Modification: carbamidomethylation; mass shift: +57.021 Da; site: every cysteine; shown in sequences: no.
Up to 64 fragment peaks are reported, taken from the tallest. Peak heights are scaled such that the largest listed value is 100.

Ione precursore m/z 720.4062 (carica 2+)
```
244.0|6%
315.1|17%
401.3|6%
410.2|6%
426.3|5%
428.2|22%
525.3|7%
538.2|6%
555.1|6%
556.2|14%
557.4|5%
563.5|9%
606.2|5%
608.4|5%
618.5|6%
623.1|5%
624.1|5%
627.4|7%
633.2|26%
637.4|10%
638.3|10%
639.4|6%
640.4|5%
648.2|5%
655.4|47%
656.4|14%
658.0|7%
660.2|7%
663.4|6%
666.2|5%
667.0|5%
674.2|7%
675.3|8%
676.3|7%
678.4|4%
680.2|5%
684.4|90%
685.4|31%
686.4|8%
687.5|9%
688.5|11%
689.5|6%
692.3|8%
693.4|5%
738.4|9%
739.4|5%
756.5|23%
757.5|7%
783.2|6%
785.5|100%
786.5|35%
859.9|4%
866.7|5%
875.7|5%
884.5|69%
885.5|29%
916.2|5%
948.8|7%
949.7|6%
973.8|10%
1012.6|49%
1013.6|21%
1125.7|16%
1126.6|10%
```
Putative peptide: DAGALQVTPWLLR (prob. 0.99)
Chemical formula: C66H106N18O18
Theoretical neutral mass: 1438.7932 Da
Mass error: +3.2 ppm
Backbone bonds with an ion: 7 of 12
Protein: Dynein axonemal intermediate chain 4 (TCDM_07165, V5BJK6)
Location: 258-270
Neutral mass: 1438.798 Da
Residues whose order the peaks leave open: D1-G3, P9-W10, L11-R13
Assigned peaks: 785.5 -> y6, 684.4 -> y5, 884.5 -> y7, 1012.6 -> y8, 655.4 -> b7, 786.5 -> y6 isotope, 685.4 -> y5 isotope, 885.5 -> y7 isotope, 756.5 -> b8, 428.2 -> b5, 1013.6 -> y8 isotope, 315.1 -> b4, 1125.7 -> y9, 556.2 -> b6, 656.4 -> b7 isotope, 638.3 -> b7-17, 1126.6 -> y9 isotope, 637.4 -> b7-18, 563.5 -> y9^2+, 738.4 -> b8-18, 757.5 -> b8 isotope, 538.2 -> b6-18, 401.3 -> y3, 410.2 -> b5-18, 244.0 -> b3, 557.4 -> b6 isotope

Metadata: This sample is of Trypanosoma cruzi Dm28c origin. Cleaved with trypsin. MS instrument: LTQ Orbitrap XL ETD. MS2 resolution: low (0.5 m/z tolerance).